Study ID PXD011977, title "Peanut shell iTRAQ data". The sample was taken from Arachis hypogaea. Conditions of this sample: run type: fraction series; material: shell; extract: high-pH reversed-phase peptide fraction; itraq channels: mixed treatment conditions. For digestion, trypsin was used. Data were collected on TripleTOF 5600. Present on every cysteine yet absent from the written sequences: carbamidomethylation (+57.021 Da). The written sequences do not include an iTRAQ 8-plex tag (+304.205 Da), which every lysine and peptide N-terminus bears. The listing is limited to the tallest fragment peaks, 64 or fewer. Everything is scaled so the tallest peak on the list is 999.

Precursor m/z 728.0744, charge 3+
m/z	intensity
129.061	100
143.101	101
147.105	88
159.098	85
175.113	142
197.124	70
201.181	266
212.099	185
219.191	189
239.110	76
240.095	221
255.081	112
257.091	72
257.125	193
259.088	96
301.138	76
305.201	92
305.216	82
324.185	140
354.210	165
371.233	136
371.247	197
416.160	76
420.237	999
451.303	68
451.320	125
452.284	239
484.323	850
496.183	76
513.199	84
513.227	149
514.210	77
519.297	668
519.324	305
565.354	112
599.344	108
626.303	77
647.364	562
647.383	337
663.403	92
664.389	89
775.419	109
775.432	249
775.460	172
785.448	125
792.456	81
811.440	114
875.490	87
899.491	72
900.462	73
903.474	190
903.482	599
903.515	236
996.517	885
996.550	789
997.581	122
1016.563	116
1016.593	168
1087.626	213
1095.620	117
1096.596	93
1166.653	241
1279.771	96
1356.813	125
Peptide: DVQQQLAVPNWDLPVR, probability 99%
Calculated mass: 2181.1849 Da | Mass error: +7.5 ppm | Intensity explained: 39% | Protein match: Acetolactate synthase (Ahy_A08g041222, A0A445C208) | Location: 252-267 | Organism: Arachis hypogaea | Precursor neutral mass: 2181.201 Da | Residues the ladder does not order: V2-Q3, N10-W11, P14-R16
Ions assigned:
129.061	100	?
143.101	101	?
147.105	88	?
159.098	85	?
175.113	142	?
197.124	70	?
201.181	266	?
212.099	185	?
219.191	189	?
239.110	76	?
240.095	221	?
255.081	112	?
257.091	72	?
257.125	193	?
259.088	96	?
301.138	76	?
305.201	92	?
305.216	82	?
324.185	140	?
354.210	165	y3-17
371.233	136	y3
371.247	197	?
416.160	76	?
420.237	999	b1
451.303	68	?
451.320	125	?
452.284	239	?
484.323	850	y4
496.183	76	?
513.199	84	?
513.227	149	?
514.210	77	?
519.297	668	?
519.324	305	?
565.354	112	?
599.344	108	y5
626.303	77	?
647.364	562	b3
647.383	337	?
663.403	92	?
664.389	89	?
775.419	109	b4
775.432	249	?
775.460	172	?
785.448	125	?
792.456	81	?
811.440	114	?
875.490	87	a5
899.491	72	y7
900.462	73	?
903.474	190	?
903.482	599	b5
903.515	236	?
996.517	885	y8
996.550	789	?
997.581	122	?
1016.563	116	b6
1016.593	168	?
1087.626	213	b7
1095.620	117	?
1096.596	93	?
1166.653	241	y10
1279.771	96	?
1356.813	125	?